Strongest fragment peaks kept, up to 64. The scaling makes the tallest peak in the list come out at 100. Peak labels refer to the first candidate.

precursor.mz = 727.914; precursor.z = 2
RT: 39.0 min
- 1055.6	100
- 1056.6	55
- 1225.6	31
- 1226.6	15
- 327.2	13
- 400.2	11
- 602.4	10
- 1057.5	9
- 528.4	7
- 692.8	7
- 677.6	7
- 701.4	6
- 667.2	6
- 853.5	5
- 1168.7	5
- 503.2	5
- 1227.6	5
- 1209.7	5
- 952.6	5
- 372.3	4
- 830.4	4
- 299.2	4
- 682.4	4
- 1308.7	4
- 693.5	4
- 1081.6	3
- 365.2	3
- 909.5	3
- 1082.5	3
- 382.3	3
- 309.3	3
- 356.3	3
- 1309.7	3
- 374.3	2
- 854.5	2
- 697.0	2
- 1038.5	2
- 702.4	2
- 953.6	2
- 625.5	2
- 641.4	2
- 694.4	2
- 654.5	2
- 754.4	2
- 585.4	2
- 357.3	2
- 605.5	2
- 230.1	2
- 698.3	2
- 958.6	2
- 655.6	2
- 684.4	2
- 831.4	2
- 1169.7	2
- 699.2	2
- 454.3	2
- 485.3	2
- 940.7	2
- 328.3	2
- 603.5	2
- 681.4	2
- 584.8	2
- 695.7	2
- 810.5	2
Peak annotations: 374.3 y3, 503.2 y4, 602.4 y5, 701.4 y6, 830.4 y7, 958.6 y8, 1055.6 y9, 528.4 y9 2+, 1168.7 y10, 1225.6 y11, 677.6 y12 2+, 230.1 b2, 400.2 b4, 625.5 b6, 754.4 b7, 853.5 b8, 952.6 b9, 1081.6 b10, 1209.7 b11, 1308.7 b12, 356.3 y3-H2O, 485.3 y4-H2O, 684.4 y6-NH3, 1038.5 y9-NH3, 382.3 b4-H2O, 372.3 a4, 603.5 y5 13C, 702.4 y6 13C, 831.4 y7 13C, 854.5 b8 13C, 953.6 b9 13C, 1056.6 y9 13C, 1082.5 b10 13C, 1169.7 y10 13C, 1226.6 y11 13C, 1309.7 b12 13C
ID: TKGLPQEVVEQVK
Chance of being right: 99%
Modifications: none | Formula: C64H111N17O21 | Share of listed intensity explained: 77% | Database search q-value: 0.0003 | From protein: pyruvate, phosphate dikinase (TCDM_00696, V5BBD4) | Position in protein: 59-71 | Neutral mass: 1453.813 Da

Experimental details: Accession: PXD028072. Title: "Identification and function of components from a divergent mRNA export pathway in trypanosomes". Derived from Trypanosoma cruzi Dm28c. Conditions of this sample: strain: Dm28c; treatment: pull-down bait TcSub2. Protein digestion was performed with trypsin. Run on LTQ Orbitrap XL ETD. Low-resolution MS/MS; allow 0.5 m/z on fragment masses.